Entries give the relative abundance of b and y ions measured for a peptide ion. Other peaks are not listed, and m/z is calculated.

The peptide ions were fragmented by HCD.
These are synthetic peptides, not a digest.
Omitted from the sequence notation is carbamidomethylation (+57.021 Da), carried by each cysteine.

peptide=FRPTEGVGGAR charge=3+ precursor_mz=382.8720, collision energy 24
152.0924 20 y3++
152.5920 3 b2++
175.1190 47 y1+
180.6031 38 y4++
230.1373 23 y5++
246.1561 36 y2+
251.6423 3 b4++
258.6481 2 y6++
303.1775 92 y3+
304.1768 59 b2+
316.1635 27 b5++
344.6743 60 b6++
360.1990 999 y4+
373.6932 1 y8++
394.2085 26 b7++
401.2296 1 b3+
422.2196 7 y9++
422.7192 4 b8++
459.2674 54 y5+
500.2701 8 y10++
502.2773 48 b4+
516.2889 122 y6+
631.3198 76 b5+
645.3315 10 y7+
688.3413 478 b6+
746.3792 4 y8+
787.4097 23 b7+
901.4526 1 b9+

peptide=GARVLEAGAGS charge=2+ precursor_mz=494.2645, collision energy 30
106.0499 586 y1+
129.0659 127 b2+
163.0713 859 y2+
234.1084 70 y3+
285.1670 71 b3+
291.1299 64 y4+
313.6847 15 b6++
349.2032 55 b7++
362.1670 68 y5+
377.7140 218 b8++
384.2354 55 b4+
413.2325 119 b9++
441.7432 41 b10++
491.2096 19 y6+
497.3195 183 b5+
626.3621 409 b6+
697.3992 338 b7+
754.4206 988 b8+
825.4577 999 b9+
882.4792 236 b10+

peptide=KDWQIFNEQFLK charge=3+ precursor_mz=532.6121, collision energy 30
147.1128 415 y1+
244.1292 63 b2+
260.1969 183 y2+
279.6372 45 b4++
407.2653 301 y3+
463.2425 50 y7++
535.3239 172 y4+
558.2671 721 b4+
664.3665 245 y5+
671.3511 820 b5+
778.4094 999 y6+
925.4778 520 y7+

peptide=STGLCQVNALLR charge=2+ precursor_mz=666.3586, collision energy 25
175.1190 133 y1+
189.0870 107 b2+
246.1084 237 b3+
288.2030 156 y2+
359.1925 196 b4+
401.2871 114 y3+
472.3242 119 y4+
487.2660 444 y8++
519.2231 79 b5+
543.8080 106 y9++
572.3188 240 y10++
586.3671 526 y5+
622.8427 133 y11++
647.2817 57 b6+
685.4355 414 y6+
746.3502 78 b7+
813.4941 549 y7+
860.3931 21 b8+
931.4302 34 b9+
973.5248 999 y8+
1044.5143 26 b10+
1086.6088 66 y9+
1143.6302 224 y10+
1157.5983 26 b11+

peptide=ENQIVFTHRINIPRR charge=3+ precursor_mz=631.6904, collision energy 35
175.1190 999 y1+
214.6400 18 y3++
244.0928 199 b2+
271.1821 9 y4++
328.2036 8 y5++
372.1514 333 b3+
384.7456 31 y6++
428.2728 102 y3+
462.7961 50 y7++
485.2354 61 b4+
485.2431 61 b8++
531.3256 124 y8++
541.3569 15 y4+
581.8494 229 y9++
584.3038 12 b5+
655.3837 639 y10++
676.8571 10 b11++
704.9178 958 y11++
761.4599 409 y12++
768.4839 37 y6+
825.4891 168 y13++
859.9761 18 b14++
882.5106 42 y14++

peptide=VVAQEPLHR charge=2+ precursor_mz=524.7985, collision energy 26
175.1190 372 y1+
199.1441 483 b2+
270.1812 78 b3+
425.7301 702 y7++
475.2643 256 y8++
522.3147 442 y4+
527.2824 132 b5+
651.3573 295 y5+
779.4158 210 y6+
850.4530 999 y7+

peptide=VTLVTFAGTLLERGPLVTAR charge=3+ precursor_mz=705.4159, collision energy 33
175.1190 37 y1+
201.1234 131 b2+
314.2074 88 b3+
413.2758 33 b4+
435.2694 25 y8++
499.7907 11 y9++
556.3328 20 y10++
612.8748 12 y11++
663.3986 25 y12++
691.9094 240 y13++
713.4304 25 y7+
727.4279 259 y14++
800.9621 373 y15++
851.4860 999 y16++
901.0201 475 y17++
957.5622 296 y18++
1008.0861 75 y19++

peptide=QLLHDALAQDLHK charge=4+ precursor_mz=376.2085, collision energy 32
142.5895 47 y2++
147.1128 313 y1+
199.1315 221 y3++
242.1499 20 b2+
256.6450 48 y4++
284.1717 999 y2+
320.6743 41 y5++
339.6821 27 b6++
356.1928 132 y6++
383.2000 90 y10+++
397.2558 371 y3+
412.7349 30 y7++
420.8947 17 y11+++
492.2929 17 b4+
512.2827 562 y4+
574.2964 59 y10++
607.3198 23 b5+
640.3413 246 y5+
678.3569 80 b6+
711.3784 367 y6+
791.4410 23 b7+
824.4625 37 y7+
895.4996 24 y8+
1010.5266 16 y9+

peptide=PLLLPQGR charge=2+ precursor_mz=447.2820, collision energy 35
175.1190 216 y1+
211.1441 805 b2+
229.1295 21 y4++
232.1404 20 y2+
324.2282 413 b3+
360.1990 31 y3+
437.3122 23 b4+
457.2518 999 y4+
570.3358 420 y5+
683.4199 930 y6+
796.5040 333 y7+